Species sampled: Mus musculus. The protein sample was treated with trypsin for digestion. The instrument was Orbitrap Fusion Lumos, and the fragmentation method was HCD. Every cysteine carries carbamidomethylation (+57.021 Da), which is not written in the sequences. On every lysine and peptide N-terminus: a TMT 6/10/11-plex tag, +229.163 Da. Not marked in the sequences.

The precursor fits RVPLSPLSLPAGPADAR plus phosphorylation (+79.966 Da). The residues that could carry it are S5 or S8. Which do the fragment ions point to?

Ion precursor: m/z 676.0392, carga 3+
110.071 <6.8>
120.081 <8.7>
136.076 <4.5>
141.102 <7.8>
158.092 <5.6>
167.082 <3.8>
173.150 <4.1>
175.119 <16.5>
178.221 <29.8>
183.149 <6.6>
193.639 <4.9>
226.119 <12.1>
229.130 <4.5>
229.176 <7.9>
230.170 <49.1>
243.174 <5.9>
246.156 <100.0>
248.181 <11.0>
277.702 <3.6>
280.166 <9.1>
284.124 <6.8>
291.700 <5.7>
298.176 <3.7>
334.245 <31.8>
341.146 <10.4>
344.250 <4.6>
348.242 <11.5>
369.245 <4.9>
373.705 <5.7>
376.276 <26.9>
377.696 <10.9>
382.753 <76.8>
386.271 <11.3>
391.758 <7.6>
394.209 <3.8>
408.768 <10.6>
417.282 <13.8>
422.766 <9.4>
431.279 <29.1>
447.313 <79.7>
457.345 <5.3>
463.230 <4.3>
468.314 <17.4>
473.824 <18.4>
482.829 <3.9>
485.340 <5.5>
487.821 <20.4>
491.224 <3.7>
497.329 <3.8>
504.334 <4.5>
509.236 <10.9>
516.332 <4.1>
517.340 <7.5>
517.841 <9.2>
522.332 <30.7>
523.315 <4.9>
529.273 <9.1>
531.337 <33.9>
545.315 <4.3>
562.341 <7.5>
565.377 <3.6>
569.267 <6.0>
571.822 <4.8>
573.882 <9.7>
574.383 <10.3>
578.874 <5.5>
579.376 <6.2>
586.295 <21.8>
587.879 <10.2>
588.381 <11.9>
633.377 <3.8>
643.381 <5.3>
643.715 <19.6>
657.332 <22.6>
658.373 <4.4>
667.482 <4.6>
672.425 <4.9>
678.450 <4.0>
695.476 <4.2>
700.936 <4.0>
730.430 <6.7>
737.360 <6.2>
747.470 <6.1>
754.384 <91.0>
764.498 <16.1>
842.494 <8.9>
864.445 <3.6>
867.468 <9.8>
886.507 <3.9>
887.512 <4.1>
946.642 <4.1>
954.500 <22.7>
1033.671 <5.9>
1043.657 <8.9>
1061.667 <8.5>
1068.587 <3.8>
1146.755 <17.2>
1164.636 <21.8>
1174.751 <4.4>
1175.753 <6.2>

S5 bears the modification, and the peptide is RVPLS[+79.9663]PLSLPAGPADAR. Judged by y10 at 954.500 and y12 at 1164.636, the fit is to S5 and not to S8.

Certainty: near certain, 99%
Marked peaks:
y2: 246.156
y8: 754.384
b5-H3PO4^2: 382.753
whole tag: 230.170
b8-H3PO4^2: 531.337
b6-H3PO4^2: 431.279
y10: 954.500
y7: 657.332
y12: 1164.636
y6: 586.295
b7-H3PO4^2: 487.821
b2-NH3: 468.314
y1: 175.119
b5-H3PO4: 764.498
internal PAG: 226.119
b9-H3PO4^2 M+1: 588.381
b4^2: 348.242
b1: 386.271
internal PAGPAD: 509.236
y8^2: 377.696
internal GPAD: 341.146
b9-H3PO4^2: 587.879
y9: 867.468
y5: 529.273
internal PLS-H2O: 280.166
b8-H3PO4: 1061.667
internal PAD: 284.124
y8-NH3: 737.360
b9-H3PO4 M+1: 1175.753
y6-NH3: 569.267
b2^2: 243.174
b3^2: 291.700
y1-NH3: 158.092
b2: 485.340
a2: 457.345
prec-H3PO4^3: 643.381
b1^2: 193.639
a4: 667.482
y2-NH3: 229.130
b9-H3PO4: 1174.751
b4: 695.476
b4-NH3: 678.450
internal PAGPA: 394.209
internal LS[+79.9663]PL: 491.224
internal PLS: 298.176